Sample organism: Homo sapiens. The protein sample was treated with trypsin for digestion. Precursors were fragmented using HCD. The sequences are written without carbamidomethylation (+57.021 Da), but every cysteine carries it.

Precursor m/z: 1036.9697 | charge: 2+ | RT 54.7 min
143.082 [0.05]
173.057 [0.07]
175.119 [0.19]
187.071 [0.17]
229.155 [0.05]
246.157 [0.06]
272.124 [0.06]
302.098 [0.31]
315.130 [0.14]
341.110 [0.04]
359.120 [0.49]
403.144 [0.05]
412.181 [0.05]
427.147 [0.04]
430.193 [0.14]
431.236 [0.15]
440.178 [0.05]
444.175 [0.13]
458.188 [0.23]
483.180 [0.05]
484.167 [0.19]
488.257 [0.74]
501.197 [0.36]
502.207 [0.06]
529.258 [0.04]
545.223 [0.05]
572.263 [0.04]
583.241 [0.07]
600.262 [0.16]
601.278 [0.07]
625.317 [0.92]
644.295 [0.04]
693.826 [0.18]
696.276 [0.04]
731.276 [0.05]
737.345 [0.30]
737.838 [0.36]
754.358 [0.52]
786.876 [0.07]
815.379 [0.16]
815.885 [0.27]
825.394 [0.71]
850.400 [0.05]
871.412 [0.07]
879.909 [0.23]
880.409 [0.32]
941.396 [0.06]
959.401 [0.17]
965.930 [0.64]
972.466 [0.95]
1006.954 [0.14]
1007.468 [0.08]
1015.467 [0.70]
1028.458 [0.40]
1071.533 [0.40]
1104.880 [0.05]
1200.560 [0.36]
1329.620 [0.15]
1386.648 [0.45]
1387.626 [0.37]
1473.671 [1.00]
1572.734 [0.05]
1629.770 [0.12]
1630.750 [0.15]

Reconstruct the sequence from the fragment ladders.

The precursor at m/z 1036.9697, charge 2+, has a neutral mass of 2071.925 Da.

Start at 19.018 (water plus a proton) and follow the y series from the C-terminus:
y1 175.119: +156.101 = R
y2 246.157: +71.038 = A
y4 431.236: +185.079 = a gap, perhaps A + N, or G + Q
y5 488.257: +57.021 = G
y6 625.317: +137.060 = H
y7 754.358: +129.041 = E
y8 825.394: +71.036 = A
y9 972.466: +147.072 = F
y10 1071.533: +99.067 = V
y12 1329.620: +258.087 = possibly E + E
y13 1386.648: +57.028 = G
y14 1473.671: +87.023 = S
y15 1572.734: +99.063 = V
y16 1629.770: +57.036 = G
What remains between the final y ion and the whole peptide (MH+)? 443.16 = an unresolved gap

Stepping through the b ions from the N-terminus, beginning from a proton (1.007):
b(n) 143.082: +142.075 = possibly A + A
b(n) 315.130: +172.048 = a gap, perhaps D + G
b(n) 444.175: +129.045 = E
b(n) 501.197: +57.022 = G
b(n) 600.262: +99.065 = V

What the steps support is [gap 142.075][gap 172.048]EGVSG[gap 258.087]VFAEHG[gap 185.079]AR; they leave the rest open.

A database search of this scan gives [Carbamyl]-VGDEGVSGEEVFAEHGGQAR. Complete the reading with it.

[Carbamyl]-V accounts for the 142.075 gap (calc. 142.074).
GD accounts for the 172.048 gap (calc. 172.048).
EE accounts for the 258.087 gap (calc. 258.085).
GQ accounts for the 185.079 gap (calc. 185.080).
Total: 2071.920 Da calculated, 2071.925 Da from the precursor.

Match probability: 99%
Marked peaks:
  1473.671 y14
  972.466 y9
  625.317 y6
  488.257 y5
  825.394 y8
  965.930 y19^2
  754.358 y7
  359.120 internal GDEG
  1386.648 y13
  1028.458 prec-NH3^2
  1071.533 y10
  501.197 b5
  880.409 y17^2 iso1
  302.098 internal GDE
  737.345 y14^2
  815.885 y16^2 iso1
  879.909 y17^2
  175.119 y1
  693.826 y13^2
  187.071 internal EG
  600.262 b6
  815.379 y16^2
  1329.620 y12
  431.236 y4
  315.130 b3
  444.175 b4
  1629.770 y16
  173.057 internal GD
  786.876 y15^2
  246.157 y2
  941.396 b19-NH3^2
  1572.734 y15
  403.144 internal SGEE
  143.082 b1
  483.180 b5-H2O